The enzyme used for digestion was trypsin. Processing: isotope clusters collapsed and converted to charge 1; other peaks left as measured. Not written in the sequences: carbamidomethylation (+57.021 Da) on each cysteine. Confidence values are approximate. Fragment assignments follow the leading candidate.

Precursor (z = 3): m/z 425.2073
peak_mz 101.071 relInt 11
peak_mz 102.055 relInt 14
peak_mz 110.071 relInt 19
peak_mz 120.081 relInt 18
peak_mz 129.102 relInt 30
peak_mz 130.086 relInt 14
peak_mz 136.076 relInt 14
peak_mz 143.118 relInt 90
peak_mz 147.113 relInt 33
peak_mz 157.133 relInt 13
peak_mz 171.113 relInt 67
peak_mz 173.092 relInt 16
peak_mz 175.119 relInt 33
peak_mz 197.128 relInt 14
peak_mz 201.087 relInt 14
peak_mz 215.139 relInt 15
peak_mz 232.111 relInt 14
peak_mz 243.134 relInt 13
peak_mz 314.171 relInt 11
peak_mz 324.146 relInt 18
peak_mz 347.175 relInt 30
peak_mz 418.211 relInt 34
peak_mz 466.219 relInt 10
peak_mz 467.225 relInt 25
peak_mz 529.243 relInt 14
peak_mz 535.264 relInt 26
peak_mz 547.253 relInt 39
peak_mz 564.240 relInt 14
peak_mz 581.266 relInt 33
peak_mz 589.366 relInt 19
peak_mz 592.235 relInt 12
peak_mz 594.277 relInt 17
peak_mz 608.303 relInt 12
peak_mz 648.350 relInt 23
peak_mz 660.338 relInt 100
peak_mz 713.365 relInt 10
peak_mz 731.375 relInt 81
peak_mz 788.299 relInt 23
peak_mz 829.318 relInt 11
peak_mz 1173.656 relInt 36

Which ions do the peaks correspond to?
immonium Q 101.071
immonium E 102.055
immonium H 110.071
immonium Y 136.076
y1 175.119
b2 324.146
b6 2+ 347.175
b4 466.219
y3 467.225
y9-H2O 2+ 535.264
y4-NH3 564.240
y4 581.266
b5 594.277

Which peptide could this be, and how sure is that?
WHAAQVNYER
Assignment confidence: confident

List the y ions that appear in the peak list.
y1, y3 and y4.

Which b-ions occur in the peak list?
b2, b4, b5 and b6.